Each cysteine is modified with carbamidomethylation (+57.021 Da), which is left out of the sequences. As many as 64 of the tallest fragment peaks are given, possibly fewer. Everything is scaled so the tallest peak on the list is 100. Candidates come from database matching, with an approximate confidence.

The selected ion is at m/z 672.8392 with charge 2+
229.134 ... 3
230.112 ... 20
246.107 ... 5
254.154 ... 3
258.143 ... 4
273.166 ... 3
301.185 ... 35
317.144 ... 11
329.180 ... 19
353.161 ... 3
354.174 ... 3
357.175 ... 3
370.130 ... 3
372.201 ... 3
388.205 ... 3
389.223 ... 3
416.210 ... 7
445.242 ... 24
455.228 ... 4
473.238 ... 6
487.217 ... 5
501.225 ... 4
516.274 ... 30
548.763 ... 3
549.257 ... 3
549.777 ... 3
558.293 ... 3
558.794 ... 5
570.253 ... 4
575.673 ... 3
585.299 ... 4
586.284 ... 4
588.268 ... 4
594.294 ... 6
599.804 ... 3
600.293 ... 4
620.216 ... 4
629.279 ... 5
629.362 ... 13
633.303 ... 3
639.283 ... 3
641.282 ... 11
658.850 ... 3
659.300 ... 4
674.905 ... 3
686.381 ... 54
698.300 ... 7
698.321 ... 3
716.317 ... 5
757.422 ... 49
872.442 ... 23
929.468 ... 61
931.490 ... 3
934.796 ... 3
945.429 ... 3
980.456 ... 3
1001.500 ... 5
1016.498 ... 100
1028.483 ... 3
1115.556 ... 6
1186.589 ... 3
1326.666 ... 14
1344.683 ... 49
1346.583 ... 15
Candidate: TGAVSGDAGIAGSGPK 99%
Modifications: none; Molecular formula: C55H93N17O22; Calculated monoisotopic mass: 1343.6681 Da; Error: -3.2 ppm; Explained intensity: 71%; Bond coverage: 11 of 15; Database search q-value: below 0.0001; Organism: Caulobacter vibrioides; Order not fixed by the main ion series: T1-G2, G12-S13, G14-K16
Fragment assignments: 230.112 is b3, 258.143 is AVS internal, 301.185 is y3, 329.180 is b4, 357.175 is DAGI internal, 416.210 is b5, 445.242 is y5, 455.228 is b6-H2O, 473.238 is b6, 516.274 is y6, 549.777 is y13-NH3^2, 558.293 is y13^2, 570.253 is b7-H2O, 585.299 is y14-NH3^2, 588.268 is b7, 629.362 is y7, 641.282 is b8-H2O, 659.300 is b8, 686.381 is y8, 698.300 is b9-H2O, 716.317 is b9, 757.422 is y9, 872.442 is y10, 929.468 is y11, 1016.498 is y12, 1115.556 is y13, 1186.589 is y14

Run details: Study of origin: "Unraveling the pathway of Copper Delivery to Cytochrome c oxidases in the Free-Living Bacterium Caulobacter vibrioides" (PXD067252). The sample comes from Caulobacter vibrioides NA1000. The study examines how Caulobacter vibrioides delivers copper to its aa3-type and cbb3-type cytochrome c oxidases, including the roles of the FixI ATPase, the PccA chaperone, CtaG and the outer membrane receptor TccA. Label-free proteomics compared whole-cell proteomes of wild type and Cu-trafficking or oxidase mutants, and of cells grown aerobically or microaerobically in PYE medium. Sample conditions: strain: NA1000; material: whole cells. The peptides result from digestion with trypsin. Instrument | timsTOF Pro.